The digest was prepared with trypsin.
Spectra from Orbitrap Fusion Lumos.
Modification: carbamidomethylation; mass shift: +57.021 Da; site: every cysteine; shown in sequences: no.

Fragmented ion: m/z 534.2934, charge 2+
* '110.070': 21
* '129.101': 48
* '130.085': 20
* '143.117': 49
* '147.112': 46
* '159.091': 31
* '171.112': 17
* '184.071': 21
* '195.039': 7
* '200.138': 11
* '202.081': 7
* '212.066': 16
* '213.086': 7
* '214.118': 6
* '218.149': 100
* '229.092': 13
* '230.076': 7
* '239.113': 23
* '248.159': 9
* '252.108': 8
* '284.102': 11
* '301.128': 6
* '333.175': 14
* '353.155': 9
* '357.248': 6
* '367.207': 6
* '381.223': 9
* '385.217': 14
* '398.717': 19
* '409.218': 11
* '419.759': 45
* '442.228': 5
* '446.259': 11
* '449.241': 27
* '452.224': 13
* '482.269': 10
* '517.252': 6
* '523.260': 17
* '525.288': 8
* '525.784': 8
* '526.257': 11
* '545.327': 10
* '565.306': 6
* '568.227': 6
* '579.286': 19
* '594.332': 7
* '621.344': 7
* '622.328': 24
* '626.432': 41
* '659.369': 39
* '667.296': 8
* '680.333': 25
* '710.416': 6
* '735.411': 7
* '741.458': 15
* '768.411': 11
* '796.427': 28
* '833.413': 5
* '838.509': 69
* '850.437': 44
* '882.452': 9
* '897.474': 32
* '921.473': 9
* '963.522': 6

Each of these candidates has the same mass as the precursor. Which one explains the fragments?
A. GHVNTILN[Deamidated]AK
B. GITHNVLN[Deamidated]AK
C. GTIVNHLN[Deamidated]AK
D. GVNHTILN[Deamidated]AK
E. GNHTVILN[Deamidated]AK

The answer is B. Match counts for b and y ions: 8 for A, 17 for B, 10 for C, 8 for D and 8 for E.

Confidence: 0.99
Peaks accounted for:
mz,ion
147.112,y1
218.149,y2
333.175,y3
446.259,y4
545.327,y5
659.369,y6
796.427,y7
398.717,y7++
897.474,y8
449.241,y8++
171.112,b2
409.218,b4
523.260,b5
622.328,b6
735.411,b7
850.437,b8
921.473,b9
129.101,y1-H2O
130.085,y1-NH3
200.138,y2-H2O
833.413,b8-NH3
143.117,a2
381.223,a4
594.332,a6
525.288,p-H2O++
525.784,p-NH3++
214.118,int. NV
239.113,int. TH
252.108,int. HN
353.155,int. THN
442.228,int. NVLN[Deamidated]
452.224,int. THNV
110.070,imm(H)